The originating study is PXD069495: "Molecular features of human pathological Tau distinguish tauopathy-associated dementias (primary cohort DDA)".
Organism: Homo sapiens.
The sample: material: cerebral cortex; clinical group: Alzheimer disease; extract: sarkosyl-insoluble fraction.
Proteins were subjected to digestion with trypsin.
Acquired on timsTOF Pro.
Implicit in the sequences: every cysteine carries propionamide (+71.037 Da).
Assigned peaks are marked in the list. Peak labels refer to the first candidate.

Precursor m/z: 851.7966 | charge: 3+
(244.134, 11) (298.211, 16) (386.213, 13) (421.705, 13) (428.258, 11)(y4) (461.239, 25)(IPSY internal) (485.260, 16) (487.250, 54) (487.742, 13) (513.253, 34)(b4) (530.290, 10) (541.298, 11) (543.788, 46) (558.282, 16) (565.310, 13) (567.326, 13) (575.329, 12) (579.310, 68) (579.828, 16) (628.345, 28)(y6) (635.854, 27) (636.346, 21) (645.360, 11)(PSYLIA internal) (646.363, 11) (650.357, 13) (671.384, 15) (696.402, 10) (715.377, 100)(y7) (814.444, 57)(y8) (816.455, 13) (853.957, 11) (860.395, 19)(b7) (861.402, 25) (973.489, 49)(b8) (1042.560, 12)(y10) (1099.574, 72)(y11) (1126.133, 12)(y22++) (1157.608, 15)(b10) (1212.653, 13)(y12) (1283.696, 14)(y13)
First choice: CQPIPSYLIALAIGDLVSAEVGPR (confidence 99%)
Mods: only the fixed ones | Theoretical neutral mass: 2552.3672 Da | Explained intensity: 49% | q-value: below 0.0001 | Cleavage: one end was not made by the enzyme | Order taken from the database: C1-Q2, P3-I4, P5-Y7, I9-A10, D15-L16, A19-E20, V21-R24